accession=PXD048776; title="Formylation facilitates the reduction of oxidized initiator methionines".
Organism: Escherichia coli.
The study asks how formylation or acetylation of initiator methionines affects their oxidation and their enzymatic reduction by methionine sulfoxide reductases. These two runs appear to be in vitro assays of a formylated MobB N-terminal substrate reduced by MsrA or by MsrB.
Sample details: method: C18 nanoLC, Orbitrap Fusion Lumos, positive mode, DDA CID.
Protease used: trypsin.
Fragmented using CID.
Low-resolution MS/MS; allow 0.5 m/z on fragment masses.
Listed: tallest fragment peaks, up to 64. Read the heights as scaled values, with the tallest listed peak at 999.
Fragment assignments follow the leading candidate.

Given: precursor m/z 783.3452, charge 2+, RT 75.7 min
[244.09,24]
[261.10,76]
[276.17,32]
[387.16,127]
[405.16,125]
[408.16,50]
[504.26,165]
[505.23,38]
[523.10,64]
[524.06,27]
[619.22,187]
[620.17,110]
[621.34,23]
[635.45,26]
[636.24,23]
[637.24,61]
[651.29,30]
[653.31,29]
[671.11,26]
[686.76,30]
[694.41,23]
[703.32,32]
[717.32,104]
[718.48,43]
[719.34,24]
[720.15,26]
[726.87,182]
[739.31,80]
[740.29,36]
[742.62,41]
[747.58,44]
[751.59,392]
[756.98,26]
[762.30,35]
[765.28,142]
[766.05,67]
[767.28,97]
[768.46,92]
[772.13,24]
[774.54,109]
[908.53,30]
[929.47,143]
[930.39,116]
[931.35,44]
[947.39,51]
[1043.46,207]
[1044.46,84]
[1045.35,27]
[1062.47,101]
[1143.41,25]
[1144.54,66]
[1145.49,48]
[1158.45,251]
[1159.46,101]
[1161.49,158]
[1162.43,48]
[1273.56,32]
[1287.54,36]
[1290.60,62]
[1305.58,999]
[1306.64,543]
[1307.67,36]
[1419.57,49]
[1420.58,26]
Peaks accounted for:
276.17  y2
405.16  y3
504.26  y4
929.47  y7
1043.46  y8
1158.45  y9
1305.58  y10
653.31  y10(2+)
726.87  y11(2+)
261.10  b2
408.16  b3
523.10  b4
637.24  b5
947.39  b7
1062.47  b8
1161.49  b9
1290.60  b10
1419.57  b11
387.16  y3-H2O
765.28  y6-NH3
1287.54  y10-H2O
767.28  b6-NH3
1143.41  b9-H2O
1144.54  b9-NH3
1273.56  b10-NH3
619.22  b5-H2O or y5
774.54  prec-H2O(2+)
524.06  b4 isotope
1044.46  y8 isotope
1145.49  b9-NH3 isotope
1159.46  y9 isotope
1162.43  b9 isotope
1306.64  y10 isotope
1420.58  b11 isotope
Top candidate: LM[Oxidation]FDNFYDVEEK
Probability: 0.99
Chemical formula: C71H100N14O24S
Monoisotopic mass: 1564.6756 Da
Intensity explained: 73%
Bond coverage: 10 of 11
Observed mass: 1564.676 Da
Order not fixed by the main ion series: F6-Y7